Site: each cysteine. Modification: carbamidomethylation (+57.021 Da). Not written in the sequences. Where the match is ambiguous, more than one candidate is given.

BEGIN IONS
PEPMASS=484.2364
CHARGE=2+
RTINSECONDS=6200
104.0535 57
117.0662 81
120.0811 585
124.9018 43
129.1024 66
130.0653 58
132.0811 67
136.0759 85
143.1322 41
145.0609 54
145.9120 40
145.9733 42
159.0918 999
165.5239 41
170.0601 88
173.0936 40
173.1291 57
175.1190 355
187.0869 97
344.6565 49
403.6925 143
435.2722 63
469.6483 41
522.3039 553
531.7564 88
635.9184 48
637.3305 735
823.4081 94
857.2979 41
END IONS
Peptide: GSWDSFLR
How sure: 0.99
Chemical formula: C44H62N12O13
Share of listed intensity explained: 77%
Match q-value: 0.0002
Organism: Homo sapiens
Observed mass: 966.458 Da
Order not fixed by the main ion series: G1-S2, F6-L7
Fragment matches: {"159.0918": "immonium W", "637.3305": "y(5)", "120.0811": "immonium F", "522.3039": "y(4)", "175.1190": "y(1)", "403.6925": "y(6)-17^2+", "823.4081": "y(6)", "117.0662": "a(2)", "435.2722": "y(3)", "145.0609": "b(2)"}

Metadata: Organism of origin: Homo sapiens. Label-free quantitative proteomics of microvessels isolated from human brain samples to measure drug-metabolizing enzymes, transporters and other proteins for use in physiologically based pharmacokinetic models. The samples are individual donor brains. Protein digestion was performed with trypsin. For these measurements the instrument was Q Exactive HF and fragmentation was done by HCD.